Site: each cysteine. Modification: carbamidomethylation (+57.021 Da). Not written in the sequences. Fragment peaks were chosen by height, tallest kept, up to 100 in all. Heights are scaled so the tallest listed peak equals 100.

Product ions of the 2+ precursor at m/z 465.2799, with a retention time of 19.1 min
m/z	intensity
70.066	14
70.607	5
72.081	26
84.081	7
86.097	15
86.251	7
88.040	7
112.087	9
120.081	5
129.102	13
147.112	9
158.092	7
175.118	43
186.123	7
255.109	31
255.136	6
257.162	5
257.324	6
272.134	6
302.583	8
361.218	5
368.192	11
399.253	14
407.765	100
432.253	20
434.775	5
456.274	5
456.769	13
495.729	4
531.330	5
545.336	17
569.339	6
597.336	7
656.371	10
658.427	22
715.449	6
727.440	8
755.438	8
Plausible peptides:
#1 DRLIASVR (firm)
Modifications: none
Calculated monoisotopic mass: 928.5454 Da
Bonds covered: 7 of 7
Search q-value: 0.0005
Protein match: Stress response protein ish1 (ASPBRDRAFT_125142, A0A1L9UJN0)
Order not shown by the fragments: none
Ion assignments: y1 = 175.118; y3 = 361.218; y4 = 432.253; y5 = 545.336; y6 = 658.427; y7^2 = 407.765; b2 = 272.134; b5 = 569.339; b6 = 656.371; b7 = 755.438; y1-NH3 = 158.092; y2-NH3 = 257.162; y7-NH3^2 = 399.253; b2-NH3 = 255.109; b3-NH3 = 368.192; a1 = 88.040; a7 = 727.440; precursor-H2O^2 = 456.274; precursor-NH3^2 = 456.769; immonium V = 72.081; immonium L/I = 86.097; immonium R-NH3 = 112.087

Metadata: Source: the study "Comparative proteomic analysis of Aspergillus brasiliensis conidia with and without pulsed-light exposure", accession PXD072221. The sample derives from Aspergillus brasiliensis CBS 101740. Recorded for this sample: strain: CBS 101740; material: conidia; treatment: untreated control; dose: 0 J/cm2. Digested with trypsin. Data acquired on Q Exactive HF.